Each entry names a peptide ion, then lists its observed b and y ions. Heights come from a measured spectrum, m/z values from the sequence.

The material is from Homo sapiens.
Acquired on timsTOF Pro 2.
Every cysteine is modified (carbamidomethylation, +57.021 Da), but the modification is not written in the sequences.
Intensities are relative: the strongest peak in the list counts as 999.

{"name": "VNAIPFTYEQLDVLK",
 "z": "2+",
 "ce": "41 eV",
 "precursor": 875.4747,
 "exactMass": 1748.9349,
 "mz_array": [214.119,260.197,285.156,359.265,398.240,474.292,715.435,743.409,844.477,906.472,1007.541,1108.589,1352.710],
 "intensity_array": [247,175,999,174,143,210,204,228,158,23,201,106,166],
 "ion": ["b2","y2","b3","y3","b4","y4","y6","b7","y7","b8","y8","y9","y11"]}

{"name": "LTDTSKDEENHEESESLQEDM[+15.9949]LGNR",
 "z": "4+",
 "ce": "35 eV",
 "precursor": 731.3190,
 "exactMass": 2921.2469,
 "mz_array": [289.162,303.655,330.166,346.183,425.690,459.267,489.719,606.303,635.781,646.341,700.302,721.330,761.368,764.824,826.857,850.372,872.861,916.377,972.919,978.431,1019.453,1036.948,1101.469,1133.496,1158.983,1232.501],
 "intensity_array": [244,220,306,390,347,999,246,299,279,246,271,706,148,498,300,291,265,523,277,90,150,316,62,96,258,267],
 "ion": ["y2","y5(2+)","b3","y3","y7(2+)","y4","y8(2+)","y5","b11(2+)","b6","b12(2+)","y6","b7","b13(2+)","y14(2+)","y7","b15(2+)","b16(2+)","b17(2+)","y8","b9","b18(2+)","b19(2+)","b10","b20(2+)","b21(2+)"]}

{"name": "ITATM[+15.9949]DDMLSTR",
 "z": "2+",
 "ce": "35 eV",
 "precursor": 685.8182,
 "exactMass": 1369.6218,
 "mz_array": [476.283,607.323,722.350,837.377,1085.460,1156.497],
 "intensity_array": [672,999,628,741,647,672],
 "ion": ["y4","y5","y6","y7","y9","y10"]}

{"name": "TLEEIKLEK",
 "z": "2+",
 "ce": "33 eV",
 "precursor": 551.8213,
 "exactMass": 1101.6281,
 "mz_array": [215.139,276.155,389.239,517.334,586.308,630.419,714.403,759.461,827.487,888.504,956.530,1001.588],
 "intensity_array": [169,232,138,146,149,263,39,480,266,999,118,85],
 "ion": ["b2","y2","y3","y4","b5","y5","b6","y6","b7","y7","b8","y8"]}

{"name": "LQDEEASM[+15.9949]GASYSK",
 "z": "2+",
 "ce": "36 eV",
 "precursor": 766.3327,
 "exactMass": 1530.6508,
 "mz_array": [357.177,486.219,615.262,686.299,759.334,773.331,846.366,917.403,977.388,1290.515],
 "intensity_array": [612,676,676,774,260,999,725,668,464,668],
 "ion": ["b3","b4","b5","b6","y7","b7","y8","y9","b9","y12"]}

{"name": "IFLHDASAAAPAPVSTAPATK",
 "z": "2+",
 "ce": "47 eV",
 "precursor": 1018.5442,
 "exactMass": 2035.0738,
 "mz_array": [416.250,487.287,511.303,588.335,626.330,697.367,855.436,871.488,926.473,997.510,1039.578,1339.722,1361.721],
 "intensity_array": [981,828,715,999,786,591,627,396,544,443,491,910,757],
 "ion": ["y4","y5","b4","y6","b5","b6","b8","y9","b9","b10","y11","y15","b14"]}

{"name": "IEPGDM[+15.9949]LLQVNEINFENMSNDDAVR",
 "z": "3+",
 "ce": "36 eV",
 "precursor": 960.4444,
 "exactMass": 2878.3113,
 "mz_array": [274.187,460.251,649.278,659.271,689.321,772.355,776.353,884.384,885.439,907.394,933.918,997.947,1013.497,1021.437,1112.566,1150.479,1184.549,1355.651],
 "intensity_array": [403,407,579,442,352,347,472,489,386,420,999,690,313,630,210,412,317,321],
 "ion": ["y2","y4","y11(2+)","b6","y6","b7","y7","y15(2+)","b8","y8","y16(2+)","y17(2+)","b9","y9","b10","y10","y20(2+)","b12"]}

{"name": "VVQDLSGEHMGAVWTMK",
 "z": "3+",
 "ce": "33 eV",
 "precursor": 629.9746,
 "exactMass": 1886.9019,
 "mz_array": [278.153,379.201,462.228,483.238,530.757,565.280,577.269,623.789,664.349,667.305,723.847,735.386,781.361,792.407,845.390,894.924,923.448,1060.507,1224.568,1246.571,1333.603,1446.687],
 "intensity_array": [192,177,399,314,177,106,254,500,205,620,246,179,542,176,999,208,355,182,184,107,182,67],
 "ion": ["y2","y3","y8(2+)","b9(2+)","y9(2+)","y4","b11(2+)","y11(2+)","y5","y12(2+)","y13(2+)","y6","y14(2+)","y7","y15(2+)","y16(2+)","y8","y9","b12","y11","y12","y13"]}

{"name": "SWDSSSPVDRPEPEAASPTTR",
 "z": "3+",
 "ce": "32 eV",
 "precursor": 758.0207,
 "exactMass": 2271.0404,
 "mz_array": [274.119,389.146,465.238,474.267,476.178,559.249,561.299,563.210,578.286,632.336,650.242,656.336,672.297,703.373,713.850,747.294,763.384,785.344,811.910,820.863,832.416,855.426,856.382,898.942,929.469,942.458,999.972,1058.511,1155.564],
 "intensity_array": [394,253,352,228,320,408,270,109,316,163,228,720,308,279,364,193,482,266,999,431,214,658,283,720,222,207,540,239,140],
 "ion": ["b2","b3","y9(2+)","y4","b4","b10(2+)","y5","b5","y11(2+)","y6","b6","y12(2+)","b12(2+)","y7","y13(2+)","b7","y14(2+)","b14(2+)","y15(2+)","b15(2+)","y8","y16(2+)","b16(2+)","y17(2+)","y9","y18(2+)","y19(2+)","y10","y11"]}

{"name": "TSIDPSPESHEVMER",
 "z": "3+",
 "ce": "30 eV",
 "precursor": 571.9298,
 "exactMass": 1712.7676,
 "mz_array": [400.690,417.198,435.202,508.727,534.270,557.253,600.769,601.283,640.294,649.296,663.313,698.336,706.809,763.351,800.372,806.867,887.404,1016.447,1113.499,1297.584],
 "intensity_array": [325,227,321,167,212,674,381,221,360,999,164,268,308,243,323,275,231,169,183,50],
 "ion": ["y6(2+)","b4","y3","y8(2+)","y4","y9(2+)","y10(2+)","b6","b12(2+)","y11(2+)","y5","b7","y12(2+)","y13(2+)","y6","y14(2+)","y7","y8","y9","y11"]}